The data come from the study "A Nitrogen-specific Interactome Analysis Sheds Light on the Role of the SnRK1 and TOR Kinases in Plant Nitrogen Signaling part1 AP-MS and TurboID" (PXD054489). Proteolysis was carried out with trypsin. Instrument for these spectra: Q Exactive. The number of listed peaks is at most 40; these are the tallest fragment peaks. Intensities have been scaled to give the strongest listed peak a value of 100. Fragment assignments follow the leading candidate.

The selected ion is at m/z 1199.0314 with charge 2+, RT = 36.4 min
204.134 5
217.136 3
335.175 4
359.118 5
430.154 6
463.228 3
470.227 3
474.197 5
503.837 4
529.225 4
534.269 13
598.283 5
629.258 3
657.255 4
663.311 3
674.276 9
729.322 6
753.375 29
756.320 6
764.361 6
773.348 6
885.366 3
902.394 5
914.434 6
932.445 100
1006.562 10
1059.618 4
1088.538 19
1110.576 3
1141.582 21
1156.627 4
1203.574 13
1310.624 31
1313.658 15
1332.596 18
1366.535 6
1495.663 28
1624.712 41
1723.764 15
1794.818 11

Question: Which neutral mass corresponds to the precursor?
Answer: In daltons, 2396.048, from (m/z − 1.00728) × 2.

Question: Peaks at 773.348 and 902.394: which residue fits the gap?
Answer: With a residue mass of 129.043, glutamate (E) matches the gap of 129.046.

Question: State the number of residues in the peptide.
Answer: 22 residues long.

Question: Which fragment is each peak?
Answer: 204.13 is y2, 217.14 is a2, 335.18 is y3, 359.12 is internal NDE, 430.15 is internal NDEA, 463.23 is y4, 470.23 is internal PATEA, 474.20 is b4, 534.27 is y5, 598.28 is internal PATEAQ, 657.26 is b6-NH3, 663.31 is y6, 674.28 is b6, 756.32 is b7-NH3, 764.36 is y7, 773.35 is b7, 885.37 is b8-NH3, 902.39 is b8, 914.43 is y9-H2O, 932.45 is y9, 1088.54 is y11, 1203.57 is y12, 1332.60 is y13, 1366.54 is b12, 1495.66 is y14, 1624.71 is y15, 1723.76 is y16, 1794.82 is y17

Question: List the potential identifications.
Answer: MLNDEAVEYEDGVPATEAQMGK [confident, 99%]

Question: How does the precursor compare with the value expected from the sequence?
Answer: Expected m/z 1199.0329; deviation -1.2 ppm.

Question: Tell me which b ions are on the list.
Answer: b4, b6, b7, b8 and b12.

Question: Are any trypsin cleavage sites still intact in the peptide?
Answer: Zero.

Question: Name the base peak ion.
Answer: The peak at m/z 932.445 comes from y9, that is, the last 9 residues (PATEAQMGK), charge 1+.